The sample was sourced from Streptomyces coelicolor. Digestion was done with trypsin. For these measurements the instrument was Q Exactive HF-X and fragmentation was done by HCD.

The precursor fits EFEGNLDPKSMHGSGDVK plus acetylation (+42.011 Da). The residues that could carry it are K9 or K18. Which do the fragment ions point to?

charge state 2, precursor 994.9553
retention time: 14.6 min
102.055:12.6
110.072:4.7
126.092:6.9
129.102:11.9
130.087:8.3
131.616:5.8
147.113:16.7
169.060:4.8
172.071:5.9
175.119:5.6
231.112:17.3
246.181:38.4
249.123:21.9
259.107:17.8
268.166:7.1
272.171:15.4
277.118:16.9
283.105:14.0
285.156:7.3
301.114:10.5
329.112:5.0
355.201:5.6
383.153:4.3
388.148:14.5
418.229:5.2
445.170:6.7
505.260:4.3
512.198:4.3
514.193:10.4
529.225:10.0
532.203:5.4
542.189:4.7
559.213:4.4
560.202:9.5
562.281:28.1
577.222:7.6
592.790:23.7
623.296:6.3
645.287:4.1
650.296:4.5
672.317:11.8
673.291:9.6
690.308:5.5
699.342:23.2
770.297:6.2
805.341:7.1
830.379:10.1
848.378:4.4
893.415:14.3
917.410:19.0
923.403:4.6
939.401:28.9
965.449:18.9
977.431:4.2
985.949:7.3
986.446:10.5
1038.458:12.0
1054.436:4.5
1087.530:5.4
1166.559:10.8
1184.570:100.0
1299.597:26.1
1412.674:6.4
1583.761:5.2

The fragment evidence, y2 at 246.181, y6 at 562.281 and y7 at 699.342, agrees with K9 but not with K18. Site = K9; peptide = EFEGNLDPK[Acetyl]SMHGSGDVK.

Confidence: confident
Fragment assignments: 1184.570 -> y11 | 246.181 -> y2 | 562.281 -> y6 | 1299.597 -> y12 | 592.790 -> y11++ | 699.342 -> y7 | 249.123 -> a2 | 917.410 -> y9 | 259.107 -> b2-H2O | 277.118 -> b2 | 147.113 -> y1 | 388.148 -> b3-H2O | 283.105 -> internal-EGN-H2O | 102.055 -> a1 | 129.102 -> y1-H2O | 1166.559 -> y11-H2O | 301.114 -> internal-EGN | 986.446 -> prec-NH3++ | 830.379 -> y8 | 560.202 -> b5-NH3 | 130.087 -> y1-NH3 | 577.222 -> b5 | 285.156 -> internal-GNL | 985.949 -> prec-H2O++ | 268.166 -> internal-PK[Acetyl] | 805.341 -> b7 | 126.092 -> immonium K(ac)-NH3 | 445.170 -> b4-H2O | 1412.674 -> y13 | 623.296 -> internal-PK[Acetyl]SMH | 172.071 -> internal-GN | 690.308 -> b6 | 1087.530 -> y10 | 1583.761 -> y15 | 418.229 -> y4 | 110.072 -> immonium H | 650.296 -> y12++ | 848.378 -> y16-NH3++ | 559.213 -> b5-H2O | 505.260 -> y5